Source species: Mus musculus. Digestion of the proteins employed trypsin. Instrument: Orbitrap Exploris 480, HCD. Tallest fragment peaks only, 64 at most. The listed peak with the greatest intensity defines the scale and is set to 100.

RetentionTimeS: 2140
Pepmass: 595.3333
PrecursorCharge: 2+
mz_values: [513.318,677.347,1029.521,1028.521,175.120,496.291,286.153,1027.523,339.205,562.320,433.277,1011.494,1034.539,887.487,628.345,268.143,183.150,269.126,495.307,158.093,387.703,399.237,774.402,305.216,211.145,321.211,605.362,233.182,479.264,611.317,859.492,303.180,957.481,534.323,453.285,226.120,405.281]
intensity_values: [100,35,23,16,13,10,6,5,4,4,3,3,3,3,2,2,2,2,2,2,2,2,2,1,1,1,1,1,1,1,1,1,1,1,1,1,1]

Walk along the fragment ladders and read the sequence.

Precursor at m/z 595.3333 and 2+, hence neutral mass 1188.652 Da.

From the C-terminus, the y series, with water plus one proton (19.018) as its origin:
y1 175.120: +156.102 = R
y2 303.180: +128.060 = Q
y4 513.318: +210.138 = tentatively L/I + P, order unknown
y5 628.345: +115.027 = D
Difference between MH+ and the last y ion: 561.31 = tentatively A + W, or E + Q, after taking off the terminal +304.21, order unknown

b series, read from the N-terminus, beginning at a proton (1.007):
b1 433.277: +432.270 = Q with the terminal +304.21
b2 562.320: +129.043 = E
b3 677.347: +115.027 = D
b4 774.402: +97.055 = P
b5 887.487: +113.085 = L/I
Gap from the last b ion to MH+ - H2O: 284.16 = tentatively Q + R, order unknown

[TMTpro]-QEDPLQR is the matched peptide, and its calculated mass is 1188.642 Da. These steps cannot tell L from I.

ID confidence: 99%
Marked peaks:
y1 175.12
y2 303.18
y4 513.32
y5 628.35
b1 433.28
b2 562.32
b3 677.35
b4 774.40
b5 887.49
y1-NH3 158.09
y2-NH3 286.15
y3-NH3 399.24
y4-H2O 495.31
y4-NH3 496.29
y5-NH3 611.32
a1 405.28
a2 534.32
a5 859.49
internal PL-CO 183.15
internal PL 211.15
internal PLQ 339.21
cleaved tag 305.22